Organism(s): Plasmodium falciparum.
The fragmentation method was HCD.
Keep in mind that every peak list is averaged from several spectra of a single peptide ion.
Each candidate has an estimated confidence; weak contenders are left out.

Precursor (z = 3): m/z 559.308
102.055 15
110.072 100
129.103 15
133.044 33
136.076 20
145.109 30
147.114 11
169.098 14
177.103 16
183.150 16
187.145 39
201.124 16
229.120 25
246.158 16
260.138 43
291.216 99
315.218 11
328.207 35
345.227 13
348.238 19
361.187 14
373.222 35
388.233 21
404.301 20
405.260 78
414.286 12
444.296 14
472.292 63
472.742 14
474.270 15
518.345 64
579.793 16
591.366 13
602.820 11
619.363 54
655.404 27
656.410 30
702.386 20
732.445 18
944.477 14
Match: [+144.1021]-DIVFIC[+57.0215]EHLNK[+144.1021]
Probability: 0.99
Could also be: none
Molecular formula: C70[13C]6H122N18[15N]2O20S
Calculated mass: 1674.9007 Da
Matched intensity: 71%
Bond coverage: 9 of 10
Stretches of unproven order: C6-E7
Peak assignments: y1 = 291.216, y2 = 405.260, y3 = 518.345, y4 = 655.404, y4++ = 328.207, y6 = 944.477, y6++ = 472.742, y8++ = 602.820, b1 = 260.138, b2 = 373.222, b3 = 472.292, b4 = 619.363, b5 = 732.445, b8++ = 579.793, y2-NH3 = 388.233, a2 = 345.227, a3 = 444.296, a4 = 591.366, imm. E = 102.055, imm. H = 110.072, imm. C(cam) = 133.044, whole tag = 145.109